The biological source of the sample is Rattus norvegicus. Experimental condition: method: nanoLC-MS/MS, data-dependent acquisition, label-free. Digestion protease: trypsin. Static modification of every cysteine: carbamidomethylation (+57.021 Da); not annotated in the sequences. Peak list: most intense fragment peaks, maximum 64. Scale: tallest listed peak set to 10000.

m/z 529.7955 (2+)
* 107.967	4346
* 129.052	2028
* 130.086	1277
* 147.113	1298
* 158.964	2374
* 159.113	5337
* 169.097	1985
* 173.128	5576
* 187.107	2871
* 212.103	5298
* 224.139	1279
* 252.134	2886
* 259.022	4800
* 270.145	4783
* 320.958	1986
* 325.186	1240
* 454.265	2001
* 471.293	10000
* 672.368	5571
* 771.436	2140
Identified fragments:
y1	147.113
y4	471.293
y6	672.368
y7	771.436
b2	187.107
y1-NH3	130.086
y4-NH3	454.265
b2-H2O	169.097
b3-H2O	270.145
a2	159.113
internal NP	212.103
internal PNI	325.186
Sequence: VSTVSNPNIK (confident)
Elemental formula: C45H79N13O16 | Mass error: -0.3 ppm | Share of listed intensity explained: 63% | Protein: Prolactin-induced protein (Sval2, Q99N74) | Protein positions: 69-78 | Organism: Rattus norvegicus